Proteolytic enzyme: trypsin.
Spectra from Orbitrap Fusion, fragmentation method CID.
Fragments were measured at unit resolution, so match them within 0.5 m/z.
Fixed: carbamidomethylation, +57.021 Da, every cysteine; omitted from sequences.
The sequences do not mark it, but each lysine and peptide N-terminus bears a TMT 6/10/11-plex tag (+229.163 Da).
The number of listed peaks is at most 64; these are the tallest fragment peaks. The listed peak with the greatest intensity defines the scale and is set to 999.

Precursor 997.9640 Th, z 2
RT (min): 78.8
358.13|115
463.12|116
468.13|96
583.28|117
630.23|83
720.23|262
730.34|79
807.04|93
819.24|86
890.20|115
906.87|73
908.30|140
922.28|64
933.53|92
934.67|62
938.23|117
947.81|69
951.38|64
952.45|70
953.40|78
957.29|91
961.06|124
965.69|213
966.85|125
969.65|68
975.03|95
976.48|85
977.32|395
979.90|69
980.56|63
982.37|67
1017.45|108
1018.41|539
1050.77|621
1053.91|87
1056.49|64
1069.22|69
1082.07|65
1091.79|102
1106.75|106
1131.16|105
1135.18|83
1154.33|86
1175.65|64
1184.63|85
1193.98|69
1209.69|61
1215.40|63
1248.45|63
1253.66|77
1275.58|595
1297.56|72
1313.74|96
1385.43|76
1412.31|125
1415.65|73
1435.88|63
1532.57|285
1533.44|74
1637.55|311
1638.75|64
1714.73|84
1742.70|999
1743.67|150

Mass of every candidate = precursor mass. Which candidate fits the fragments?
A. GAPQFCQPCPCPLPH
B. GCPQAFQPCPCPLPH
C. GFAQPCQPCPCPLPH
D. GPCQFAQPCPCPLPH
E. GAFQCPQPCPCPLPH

Candidate A, GAPQFCQPCPCPLPH.

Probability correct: 99%
Peak assignments: [(463.12, "y4"), (720.23, "y6"), (977.32, "y8"), (1637.55, "y13"), (819.24, "y13^2+"), (358.13, "b2"), (583.28, "b4"), (730.34, "b5"), (890.20, "b6"), (1018.41, "b7"), (1275.58, "b9"), (1532.57, "b11"), (1742.70, "b13"), (1248.45, "y10-NH3"), (1714.73, "a13"), (1533.44, "b11 13C"), (1638.75, "y13 13C"), (1743.67, "b13 13C")]